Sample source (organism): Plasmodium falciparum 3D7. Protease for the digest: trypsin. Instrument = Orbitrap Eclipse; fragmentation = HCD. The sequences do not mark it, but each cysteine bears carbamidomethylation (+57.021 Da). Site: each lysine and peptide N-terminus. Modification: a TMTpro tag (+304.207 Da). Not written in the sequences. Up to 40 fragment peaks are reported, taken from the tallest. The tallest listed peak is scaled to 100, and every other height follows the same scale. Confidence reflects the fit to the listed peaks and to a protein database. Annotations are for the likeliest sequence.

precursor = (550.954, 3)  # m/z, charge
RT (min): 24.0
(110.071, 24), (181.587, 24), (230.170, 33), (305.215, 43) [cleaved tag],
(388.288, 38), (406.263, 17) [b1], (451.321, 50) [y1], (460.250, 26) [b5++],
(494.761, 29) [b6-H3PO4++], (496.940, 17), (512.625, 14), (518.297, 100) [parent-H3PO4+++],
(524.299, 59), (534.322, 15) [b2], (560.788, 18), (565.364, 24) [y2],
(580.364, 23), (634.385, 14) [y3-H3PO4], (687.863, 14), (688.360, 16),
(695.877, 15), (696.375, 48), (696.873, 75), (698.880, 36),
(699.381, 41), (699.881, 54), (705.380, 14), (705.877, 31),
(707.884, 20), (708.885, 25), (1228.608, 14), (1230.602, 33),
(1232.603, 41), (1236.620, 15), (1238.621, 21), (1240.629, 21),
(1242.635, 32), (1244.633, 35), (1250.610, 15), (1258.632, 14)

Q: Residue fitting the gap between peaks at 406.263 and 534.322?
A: Observed 128.059, residue mass 128.059, matched to glutamine (Q).

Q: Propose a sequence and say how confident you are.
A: TQNRDS(ph)NK (almost certain)

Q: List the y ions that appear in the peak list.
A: y1 and y2.

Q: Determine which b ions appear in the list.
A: b1, b2 and b5.